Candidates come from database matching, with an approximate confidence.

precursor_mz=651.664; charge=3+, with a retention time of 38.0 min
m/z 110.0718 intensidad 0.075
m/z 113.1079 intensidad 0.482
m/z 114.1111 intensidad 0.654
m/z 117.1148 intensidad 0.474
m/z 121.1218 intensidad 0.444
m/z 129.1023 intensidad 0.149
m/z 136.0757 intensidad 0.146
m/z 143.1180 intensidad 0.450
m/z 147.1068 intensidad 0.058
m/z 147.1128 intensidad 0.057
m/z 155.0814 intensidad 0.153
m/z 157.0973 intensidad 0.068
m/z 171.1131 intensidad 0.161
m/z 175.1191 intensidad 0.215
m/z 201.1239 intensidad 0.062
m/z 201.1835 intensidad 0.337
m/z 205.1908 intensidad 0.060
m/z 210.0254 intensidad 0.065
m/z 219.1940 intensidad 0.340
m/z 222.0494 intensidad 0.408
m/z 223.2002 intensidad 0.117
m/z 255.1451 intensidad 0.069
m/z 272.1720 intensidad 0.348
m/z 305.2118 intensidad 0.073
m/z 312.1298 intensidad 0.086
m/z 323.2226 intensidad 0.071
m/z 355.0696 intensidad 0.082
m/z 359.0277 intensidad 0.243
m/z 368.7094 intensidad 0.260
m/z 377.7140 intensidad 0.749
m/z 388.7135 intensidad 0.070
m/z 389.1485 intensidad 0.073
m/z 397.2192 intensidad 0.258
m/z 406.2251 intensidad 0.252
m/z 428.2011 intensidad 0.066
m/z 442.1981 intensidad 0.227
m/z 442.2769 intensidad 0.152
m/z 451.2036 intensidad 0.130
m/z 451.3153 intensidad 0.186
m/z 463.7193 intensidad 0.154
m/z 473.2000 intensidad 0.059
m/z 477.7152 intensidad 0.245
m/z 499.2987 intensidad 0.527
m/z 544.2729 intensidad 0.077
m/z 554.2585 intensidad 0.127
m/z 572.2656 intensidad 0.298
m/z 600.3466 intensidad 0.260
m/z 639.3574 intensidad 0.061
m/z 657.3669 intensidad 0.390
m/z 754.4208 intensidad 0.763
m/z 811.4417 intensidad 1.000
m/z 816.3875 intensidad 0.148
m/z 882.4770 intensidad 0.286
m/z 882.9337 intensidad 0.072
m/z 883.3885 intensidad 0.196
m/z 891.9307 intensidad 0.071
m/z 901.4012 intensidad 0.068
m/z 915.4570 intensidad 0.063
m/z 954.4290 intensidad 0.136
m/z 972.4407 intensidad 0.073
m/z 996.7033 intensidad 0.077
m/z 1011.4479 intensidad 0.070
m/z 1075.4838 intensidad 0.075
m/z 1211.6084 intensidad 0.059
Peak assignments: 175.12 [y1], 272.17 [y2], 442.28 [y4], 499.30 [y5], 600.35 [y6], 657.37 [y7], 754.42 [y8], 377.71 [y8^2], 811.44 [y9], 406.23 [y9^2], 882.48 [y10], 1211.61 [y15], 171.11 [b2], 255.15 [y2-NH3], 639.36 [y7-H2O], 368.71 [y8-H2O^2], 397.22 [y9-H2O^2], 882.93 [y22-H2O^2], 143.12 [a2], 129.10 [int(GV-CO)], 155.08 [int(GP)], 157.10 [int(GV)], 473.20 [int(PSSGSG)]
Sequences that fit: {"AVPSSGSGVGGGGTAGPGTGGLPR": "strong, 90%"}
Modified residues: none; Calculated mass: 1951.9712 Da; Cleavages seen: 11 of 23; Protein match: Mitochondrial import receptor subunit TOM70 (TOMM70, O94826); Residues: 15-38; Species: Homo sapiens; Measured neutral mass: 1951.970 Da; Residues the ladder does not order: A1-V2, P3-V9, G10-T14, G21-L22

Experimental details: Biological source: Homo sapiens. Recorded for this sample: material: kidney tissue; method: LC-MS/MS, Q Exactive HF. Spectra were acquired by HCD fragmentation.